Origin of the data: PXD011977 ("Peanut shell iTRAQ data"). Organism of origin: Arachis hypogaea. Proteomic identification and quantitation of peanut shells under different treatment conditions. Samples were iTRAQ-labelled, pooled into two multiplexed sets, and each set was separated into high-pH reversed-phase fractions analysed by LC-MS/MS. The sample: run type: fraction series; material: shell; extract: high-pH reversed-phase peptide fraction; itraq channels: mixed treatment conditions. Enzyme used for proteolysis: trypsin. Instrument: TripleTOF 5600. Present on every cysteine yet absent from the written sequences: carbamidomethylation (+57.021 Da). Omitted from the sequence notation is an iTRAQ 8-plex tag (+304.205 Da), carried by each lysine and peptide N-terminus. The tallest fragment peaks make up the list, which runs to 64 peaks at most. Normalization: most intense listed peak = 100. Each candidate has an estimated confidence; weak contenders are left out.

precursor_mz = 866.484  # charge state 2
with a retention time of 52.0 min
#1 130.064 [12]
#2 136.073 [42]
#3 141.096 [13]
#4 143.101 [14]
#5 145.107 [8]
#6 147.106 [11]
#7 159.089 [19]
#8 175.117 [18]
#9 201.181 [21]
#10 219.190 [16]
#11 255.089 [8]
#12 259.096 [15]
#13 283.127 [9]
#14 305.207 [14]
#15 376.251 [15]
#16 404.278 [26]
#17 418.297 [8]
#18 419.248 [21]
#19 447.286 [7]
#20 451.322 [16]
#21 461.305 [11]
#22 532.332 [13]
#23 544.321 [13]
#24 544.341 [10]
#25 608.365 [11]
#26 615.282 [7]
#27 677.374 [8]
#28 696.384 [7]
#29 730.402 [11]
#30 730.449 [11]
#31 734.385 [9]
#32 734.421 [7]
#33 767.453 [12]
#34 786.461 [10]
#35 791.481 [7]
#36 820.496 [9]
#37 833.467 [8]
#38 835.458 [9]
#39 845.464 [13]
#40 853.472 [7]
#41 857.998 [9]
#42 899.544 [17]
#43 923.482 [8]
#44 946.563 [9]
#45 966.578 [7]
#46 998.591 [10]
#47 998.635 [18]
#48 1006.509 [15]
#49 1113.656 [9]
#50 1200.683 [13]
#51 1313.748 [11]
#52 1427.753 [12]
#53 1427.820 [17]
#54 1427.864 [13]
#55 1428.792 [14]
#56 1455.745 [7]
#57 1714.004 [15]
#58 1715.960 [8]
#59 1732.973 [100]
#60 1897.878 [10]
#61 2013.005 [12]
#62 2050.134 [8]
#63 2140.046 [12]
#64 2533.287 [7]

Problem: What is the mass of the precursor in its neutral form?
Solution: (m/z − 1.00728) × 2 = 1730.953 Da.

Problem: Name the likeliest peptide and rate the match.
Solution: NLSDVLLEAIANR
Assignment confidence: confident, 99%

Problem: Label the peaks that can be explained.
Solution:
y1	175.117
b1	419.248
b2	532.332
y5	544.321
b4	734.385
y7	786.461
b5	833.467
precursor-17(2+)	857.998
y8	899.544
b6	946.563
y9	998.591
y12	1313.748

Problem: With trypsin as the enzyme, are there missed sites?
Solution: The peptide contains none.

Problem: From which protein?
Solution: Peroxisomal adenine nucleotide carrier (Ahy_B05g077692, A0A444Z5A2), residues 49 to 61 (other genes whose proteins hold it: 1).

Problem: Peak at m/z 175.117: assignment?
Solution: m/z 175.117 is y1: the last residue (R), charge 1+.